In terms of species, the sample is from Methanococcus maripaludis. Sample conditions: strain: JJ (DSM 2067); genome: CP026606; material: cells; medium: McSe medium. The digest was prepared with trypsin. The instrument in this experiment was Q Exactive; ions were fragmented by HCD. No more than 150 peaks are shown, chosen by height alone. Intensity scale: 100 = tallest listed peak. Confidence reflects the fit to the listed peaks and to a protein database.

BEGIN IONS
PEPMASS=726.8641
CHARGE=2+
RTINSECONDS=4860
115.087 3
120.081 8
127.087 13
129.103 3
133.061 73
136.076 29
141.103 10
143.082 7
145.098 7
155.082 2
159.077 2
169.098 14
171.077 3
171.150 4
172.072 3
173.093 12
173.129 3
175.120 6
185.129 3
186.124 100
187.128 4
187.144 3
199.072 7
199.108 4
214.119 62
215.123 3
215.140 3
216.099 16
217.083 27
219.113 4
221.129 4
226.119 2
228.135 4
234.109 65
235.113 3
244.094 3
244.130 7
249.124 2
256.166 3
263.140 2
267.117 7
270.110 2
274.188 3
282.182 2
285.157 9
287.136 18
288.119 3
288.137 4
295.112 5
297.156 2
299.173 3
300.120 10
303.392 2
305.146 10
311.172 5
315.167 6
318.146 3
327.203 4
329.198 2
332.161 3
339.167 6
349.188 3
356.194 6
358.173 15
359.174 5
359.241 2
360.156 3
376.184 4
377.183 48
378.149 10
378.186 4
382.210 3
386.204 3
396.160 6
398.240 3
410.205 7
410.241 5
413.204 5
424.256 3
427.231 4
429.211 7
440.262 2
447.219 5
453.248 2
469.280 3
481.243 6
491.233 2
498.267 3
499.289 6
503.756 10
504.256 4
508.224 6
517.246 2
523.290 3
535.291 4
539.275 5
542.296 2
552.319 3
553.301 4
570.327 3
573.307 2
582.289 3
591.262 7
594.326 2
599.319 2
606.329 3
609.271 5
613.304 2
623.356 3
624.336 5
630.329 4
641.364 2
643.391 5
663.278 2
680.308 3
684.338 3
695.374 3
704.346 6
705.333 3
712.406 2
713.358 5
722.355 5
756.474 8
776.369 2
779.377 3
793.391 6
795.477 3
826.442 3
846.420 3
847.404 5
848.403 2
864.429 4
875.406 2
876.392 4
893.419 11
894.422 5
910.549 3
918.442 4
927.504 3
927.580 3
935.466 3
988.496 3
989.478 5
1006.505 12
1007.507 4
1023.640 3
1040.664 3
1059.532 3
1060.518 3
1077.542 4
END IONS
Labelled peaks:
y1: 133.061
y2: 234.109
y3: 305.146
y4: 376.184
y5: 447.219
b2: 214.119
b3: 377.183
b4: 508.224
b5: 609.271
b6: 722.355
b7: 779.377
b8: 893.419
b9: 1006.505
b10: 1077.542
y2-H2O: 216.099
y2-NH3: 217.083
y3-H2O: 287.136
y3-NH3: 288.119
y4-H2O: 358.173
y5-H2O: 429.211
y6-H2O: 542.296
y8-H2O: 713.358
y9-H2O: 826.442
b3-NH3: 360.156
b5-H2O: 591.262
b6-H2O: 704.346
b6-NH3: 705.333
b8-H2O: 875.406
b8-NH3: 876.392
b9-H2O: 988.496
b9-NH3: 989.478
b10-H2O: 1059.532
b10-NH3: 1060.518
a2: 186.124
a3: 349.188
internal AA-CO: 115.087
internal AA: 143.082
internal AT-CO: 145.098
internal AT-H2O: 155.082
internal GN: 172.072
internal AT: 173.093
internal LA: 185.129
internal TL-CO: 187.144
internal TL: 215.140
internal AAT-H2O: 226.119
internal NL: 228.135
internal AAT: 244.130
internal LAA: 256.166
internal VY: 263.140
internal YM-CO: 267.117
internal LGN: 285.157
internal YM: 295.112
internal NLA: 299.173
internal AAAT: 315.167
internal LAAA: 327.203
internal GNLA: 356.194
internal YMT-H2O: 378.149
internal TLGN: 386.204
internal YMT: 396.160
internal LGNL: 398.240
Imm-Y: 136.076
a2 M+1: 187.128
b2 M+1: 215.123
y2 M+1: 235.113
y3-H2O M+1: 288.137
y4-H2O M+1: 359.174
b3 M+1: 378.186
b8 M+1: 894.422
b9 M+1: 1007.507
Call: NVYMTLGNLAAATN
Match confidence: near certain
Also possible: none in contention
Modified residues: none
Elemental formula: C62H101N17O21S
Monoisotopic mass: 1451.7079 Da
Explained intensity: 69%
Protein: 5,10-methylenetetrahydromethanopterin reductase (mer, A0A7J9P8K4)
Protein positions: 41-54
Observed mass: 1451.714 Da
Termini: one end was not made by the enzyme
Order not fixed by the main ion series: N1-V2